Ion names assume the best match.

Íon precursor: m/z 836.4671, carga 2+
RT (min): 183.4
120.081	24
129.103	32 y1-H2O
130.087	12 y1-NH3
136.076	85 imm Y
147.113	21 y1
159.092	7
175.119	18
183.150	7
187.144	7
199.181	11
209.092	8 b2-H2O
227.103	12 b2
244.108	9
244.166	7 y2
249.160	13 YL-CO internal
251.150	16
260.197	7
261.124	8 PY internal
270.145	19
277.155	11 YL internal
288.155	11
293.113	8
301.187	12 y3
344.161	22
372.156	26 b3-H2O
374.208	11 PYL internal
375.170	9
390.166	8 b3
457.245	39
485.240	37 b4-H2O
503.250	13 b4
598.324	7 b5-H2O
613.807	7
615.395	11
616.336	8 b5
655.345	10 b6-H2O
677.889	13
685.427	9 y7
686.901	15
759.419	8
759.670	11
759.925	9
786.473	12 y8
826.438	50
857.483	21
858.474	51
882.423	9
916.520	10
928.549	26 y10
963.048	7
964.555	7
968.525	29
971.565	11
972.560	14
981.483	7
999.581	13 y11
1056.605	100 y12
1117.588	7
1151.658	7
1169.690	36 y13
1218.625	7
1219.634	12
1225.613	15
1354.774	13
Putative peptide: EPYLIGAAATGTLLGPK (confident)
Modified residues: none; Elemental formula: C77H126N18O23; Precursor mass error: -2.8 ppm; Explained intensity: 48%; Cleavages seen: 11 of 16; From protein: Nucleolar protein 6 (Mat89Ba, Q8IH00); Residues: 158-174; Observed mass: 1670.920 Da

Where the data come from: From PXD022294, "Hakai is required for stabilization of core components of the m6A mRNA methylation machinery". Source species: Drosophila melanogaster. Experimental condition: strain: S2R+; material: cells; genotype: control knockdown (lacZ dsRNA). Enzymatic digestion was performed using trypsin. The spectra come from Q Exactive Plus, and fragmentation was by HCD.